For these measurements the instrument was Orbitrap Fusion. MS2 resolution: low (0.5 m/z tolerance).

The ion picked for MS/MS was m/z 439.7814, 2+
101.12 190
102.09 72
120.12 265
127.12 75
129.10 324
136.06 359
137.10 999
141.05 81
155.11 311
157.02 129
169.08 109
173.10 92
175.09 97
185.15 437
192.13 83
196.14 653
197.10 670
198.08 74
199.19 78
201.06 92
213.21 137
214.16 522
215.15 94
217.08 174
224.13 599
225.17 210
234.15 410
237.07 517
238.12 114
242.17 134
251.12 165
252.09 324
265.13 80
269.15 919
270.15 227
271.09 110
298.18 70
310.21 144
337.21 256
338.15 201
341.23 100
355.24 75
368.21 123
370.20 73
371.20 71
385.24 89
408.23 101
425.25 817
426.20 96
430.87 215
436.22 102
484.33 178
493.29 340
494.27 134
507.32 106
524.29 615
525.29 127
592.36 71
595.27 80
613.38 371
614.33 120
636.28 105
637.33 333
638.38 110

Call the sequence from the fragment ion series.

For the precursor at m/z 439.7814 in charge state 2+, the neutral mass is 877.548 Da.

y series, read from the C-terminus, beginning at water plus a proton (19.018):
y 155.11: +136.09 = an open gap
y 269.15: +114.04 = N
y 368.21: +99.06 = V
y 425.25: +57.04 = G
y 524.29: +99.04 = V
y 637.33: +113.04 = L/I
From the final y ion to the full peptide (MH+): 241.23 = a gap (could be K/Q + L/I, in either order)

We read the b series from the N-terminus, starting from a proton (1.007):
b2 242.17: +241.16 = a gap (could be K/Q + L/I, in either order)
b3 355.24: +113.07 = L/I

What the steps support is <241.16>LVGVN<136.09>; they leave the rest open. Leu and Ile weigh the same, so both are written L.

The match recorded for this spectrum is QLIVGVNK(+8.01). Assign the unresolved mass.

241.16 Da is QL, whose residues add up to 241.143.
136.09 Da is K(+8.01), whose residues add up to 136.109.
Its calculated mass is 877.548 Da, and the precursor gives 877.548.

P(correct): 99%
Assignments: a1 101.12; y1-H2O 137.10; y1 155.11; y4^2 213.21; a2 214.16; b2-H2O 224.13; b2 242.17; y2-H2O 251.12; y2 269.15; b3-H2O 337.21; b3 355.24; y3 368.21; y4-NH3 408.23; y4 425.25; y4 iso1 426.20; prec-H2O^2 430.87; b4-H2O 436.22; b5-H2O 493.29; y5-NH3 507.32; y5 524.29; y5 iso1 525.29; b6-H2O 592.36; y6 637.33; y6 iso1 638.38